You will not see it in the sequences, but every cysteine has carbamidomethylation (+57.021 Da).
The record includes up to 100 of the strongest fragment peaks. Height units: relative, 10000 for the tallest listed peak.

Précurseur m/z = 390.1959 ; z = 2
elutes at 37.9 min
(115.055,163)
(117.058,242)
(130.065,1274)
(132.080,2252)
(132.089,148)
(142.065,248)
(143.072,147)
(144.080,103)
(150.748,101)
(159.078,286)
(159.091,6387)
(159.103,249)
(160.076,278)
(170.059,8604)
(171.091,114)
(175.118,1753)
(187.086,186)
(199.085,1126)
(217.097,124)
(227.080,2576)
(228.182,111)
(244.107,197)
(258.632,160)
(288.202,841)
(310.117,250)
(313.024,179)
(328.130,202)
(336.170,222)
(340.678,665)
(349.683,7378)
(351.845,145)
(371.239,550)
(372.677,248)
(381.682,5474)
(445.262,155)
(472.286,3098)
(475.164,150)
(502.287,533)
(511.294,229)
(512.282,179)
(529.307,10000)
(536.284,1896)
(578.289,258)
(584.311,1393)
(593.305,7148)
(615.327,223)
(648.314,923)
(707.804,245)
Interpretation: WGM(ox)TIR [95%]
Modifications: oxidation on M3; Chemical formula: C34H54N10O9S; Theoretical neutral mass: 778.3796 Da; Precursor error: -3.0 ppm; Intensity explained: 54%; Cleavages seen: 4 of 5; Organism: Homo sapiens; Measured neutral mass: 778.377 Da; Residues the ladder does not order: M3-T4
Fragment assignments:
* 159.091 = immonium W
* 175.118 = y1
* 244.107 = b2
* 288.202 = y2
* 371.239 = y3-H2O
* 381.682 = prec-NH3 2+
* 472.286 = y4-CH4SO
* 529.307 = y5-CH4SO
* 536.284 = y4
* 593.305 = y5

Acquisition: Source organism: Homo sapiens. Proteins were subjected to digestion with trypsin. Fragmentation = HCD.